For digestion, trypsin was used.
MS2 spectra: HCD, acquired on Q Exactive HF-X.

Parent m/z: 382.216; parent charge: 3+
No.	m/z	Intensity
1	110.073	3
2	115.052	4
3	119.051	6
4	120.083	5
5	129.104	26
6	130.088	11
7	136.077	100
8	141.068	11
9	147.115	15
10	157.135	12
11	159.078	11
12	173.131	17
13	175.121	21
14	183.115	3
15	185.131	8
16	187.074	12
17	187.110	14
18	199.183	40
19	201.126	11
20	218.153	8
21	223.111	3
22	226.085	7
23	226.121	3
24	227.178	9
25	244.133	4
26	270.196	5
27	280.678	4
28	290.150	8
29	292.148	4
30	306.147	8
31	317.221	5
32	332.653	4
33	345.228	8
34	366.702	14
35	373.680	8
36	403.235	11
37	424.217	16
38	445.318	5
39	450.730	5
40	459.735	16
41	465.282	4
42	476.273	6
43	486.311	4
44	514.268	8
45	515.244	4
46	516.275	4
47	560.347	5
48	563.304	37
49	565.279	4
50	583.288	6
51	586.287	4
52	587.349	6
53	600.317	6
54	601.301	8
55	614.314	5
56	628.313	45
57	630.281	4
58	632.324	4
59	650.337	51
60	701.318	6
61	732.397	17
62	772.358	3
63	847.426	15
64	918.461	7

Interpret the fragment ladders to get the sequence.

The neutral mass of the precursor (m/z 382.216, 3+) is 1143.626 Da.

From a start of water plus a proton (19.018), the y ions read from the C-terminal end:
y1 147.115: +128.097 = K
y2 218.153: +71.038 = A
y3 317.221: +99.068 = V
y4 445.318: +128.097 = K
y5 560.347: +115.029 = D
y7 732.397: +172.050 = tentatively D + G, order unknown
y8 847.426: +115.029 = D
y9 918.461: +71.035 = A
Remaining mass between the last y ion and MH+: 226.17 = tentatively L/I + L/I

Together the steps give <226.17>AD<172.050>DKVAK, with each open stretch written as its mass.

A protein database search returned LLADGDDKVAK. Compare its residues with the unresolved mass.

226.17 Da is LL, whose residues add up to 226.168.
172.050 Da is GD, whose residues add up to 172.048.
Peptide mass: 1143.614 Da (calculated).

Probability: 0.99
Ions assigned: 129.104 [y1-H2O+], 130.088 [y1-NH3+], 147.115 [y1+], 199.183 [a2+], 201.126 [y2-NH3+], 218.153 [y2+], 227.178 [b2+], 280.678 [y5++], 317.221 [y3+], 366.702 [y7++], 424.217 [y8++], 445.318 [y4+], 450.730 [y9-H2O++], 459.735 [y9++], 516.275 [y10++], 560.347 [y5+], 732.397 [y7+], 847.426 [y8+], 918.461 [y9+]